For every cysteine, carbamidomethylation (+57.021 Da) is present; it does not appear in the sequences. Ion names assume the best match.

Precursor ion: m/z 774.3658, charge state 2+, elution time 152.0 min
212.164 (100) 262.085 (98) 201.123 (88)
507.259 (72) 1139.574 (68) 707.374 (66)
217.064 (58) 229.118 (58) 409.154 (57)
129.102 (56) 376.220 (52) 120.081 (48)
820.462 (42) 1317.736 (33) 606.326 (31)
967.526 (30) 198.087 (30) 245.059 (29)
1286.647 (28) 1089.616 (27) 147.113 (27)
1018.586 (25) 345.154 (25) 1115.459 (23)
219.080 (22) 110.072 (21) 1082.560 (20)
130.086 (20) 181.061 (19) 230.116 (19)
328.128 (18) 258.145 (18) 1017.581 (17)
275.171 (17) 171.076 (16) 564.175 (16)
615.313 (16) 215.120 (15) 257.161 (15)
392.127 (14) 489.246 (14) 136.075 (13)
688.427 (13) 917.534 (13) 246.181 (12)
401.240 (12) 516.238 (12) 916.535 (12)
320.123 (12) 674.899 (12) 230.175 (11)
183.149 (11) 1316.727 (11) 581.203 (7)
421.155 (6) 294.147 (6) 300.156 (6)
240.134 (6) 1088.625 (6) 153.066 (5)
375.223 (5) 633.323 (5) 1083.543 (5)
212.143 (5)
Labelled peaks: 147.113 = y1+; 275.171 = y2+; 376.220 = y3+; 507.259 = y4+; 606.326 = y5+; 707.374 = y6+; 820.462 = y7+; 967.526 = y8+; 1082.560 = y9+; 1139.574 = y10+; 1286.647 = y11+; 262.085 = b2+; 409.154 = b3+; 581.203 = b5+; 129.102 = y1-H2O+; 130.086 = y1-NH3+; 257.161 = y2-H2O+; 258.145 = y2-NH3+; 489.246 = y4-H2O+; 198.087 = b2-CH4SO+; 245.059 = b2-NH3+; 345.154 = b3-CH4SO+; 392.127 = b3-NH3+; 564.175 = b5-NH3+; 201.123 = int TV; 320.123 = int FGD; 120.081 = immonium F
Interpretation: M(+15.99)NFGDFLTVMTQK
Confidence in the match: almost certain
PTMs: oxidation on M1
Precursor mass error: +0.7 ppm
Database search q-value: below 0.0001
Measured neutral mass: 1546.717 Da

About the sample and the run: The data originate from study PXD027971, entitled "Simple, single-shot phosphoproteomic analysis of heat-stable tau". Organisms in this study: Macaca mulatta and Rattus norvegicus. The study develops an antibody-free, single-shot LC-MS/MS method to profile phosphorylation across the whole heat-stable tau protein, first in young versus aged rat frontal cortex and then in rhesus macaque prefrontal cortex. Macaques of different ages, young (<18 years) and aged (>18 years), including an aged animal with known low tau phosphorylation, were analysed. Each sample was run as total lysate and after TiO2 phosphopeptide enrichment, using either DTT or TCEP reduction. The sample: material: dorsolateral prefrontal cortex; time: 15.5 years of age; age group: young; extract: heat-stable fraction, total lysate (unenriched). The peptides result from digestion with trypsin. Instrument: Q Exactive.